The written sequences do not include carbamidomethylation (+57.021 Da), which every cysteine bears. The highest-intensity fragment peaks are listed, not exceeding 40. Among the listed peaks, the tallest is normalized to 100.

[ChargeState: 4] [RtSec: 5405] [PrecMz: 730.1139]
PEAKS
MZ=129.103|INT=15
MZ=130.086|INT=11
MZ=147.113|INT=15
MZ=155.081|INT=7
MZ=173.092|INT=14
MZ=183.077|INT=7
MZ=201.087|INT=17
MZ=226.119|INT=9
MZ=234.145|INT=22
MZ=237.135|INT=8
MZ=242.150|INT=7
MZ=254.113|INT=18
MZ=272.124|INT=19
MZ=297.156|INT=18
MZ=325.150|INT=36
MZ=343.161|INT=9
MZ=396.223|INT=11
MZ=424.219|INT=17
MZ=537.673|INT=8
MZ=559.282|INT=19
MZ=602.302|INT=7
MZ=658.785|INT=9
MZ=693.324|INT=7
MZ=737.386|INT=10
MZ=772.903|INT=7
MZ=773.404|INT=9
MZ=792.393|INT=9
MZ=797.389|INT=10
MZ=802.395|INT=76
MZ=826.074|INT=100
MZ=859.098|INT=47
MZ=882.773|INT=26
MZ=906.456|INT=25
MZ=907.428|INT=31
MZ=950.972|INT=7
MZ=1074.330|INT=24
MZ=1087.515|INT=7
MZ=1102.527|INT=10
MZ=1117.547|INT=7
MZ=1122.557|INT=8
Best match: EAAAVAPPERGVGNGRAPDVAPEEVDESK
Probability: 90%
PTMs: none | Molecular formula: C122H197N37O46 | Error: +1.8 ppm | Intensity explained: 69% | Precursor neutral mass: 2916.426 Da | Order not shown by the fragments: E1-A2, P7-R16, A17-D19, V20-E27
Interpreted peaks:
y1-H2O: 129.103
y1-NH3: 130.086
y1: 147.113
a2: 173.092
b2-H2O: 183.077
b2: 201.087
y2: 234.145
internal AAV: 242.150
b3-H2O: 254.113
b3: 272.124
b4-H2O: 325.150
b4: 343.161
b5-H2O: 424.219
y13^2: 693.324
y23^3: 802.395
y24^3: 826.074
y25^3: 859.098
y26^3: 882.773
y27^3: 906.456
y10: 1102.527

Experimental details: Taxonomy: Homo sapiens. Conditions of this sample: material: colorectal tissue, microdissected cells (FFPE); clinical group: adenoma. For digestion, trypsin was used. The data were collected using HCD fragmentation.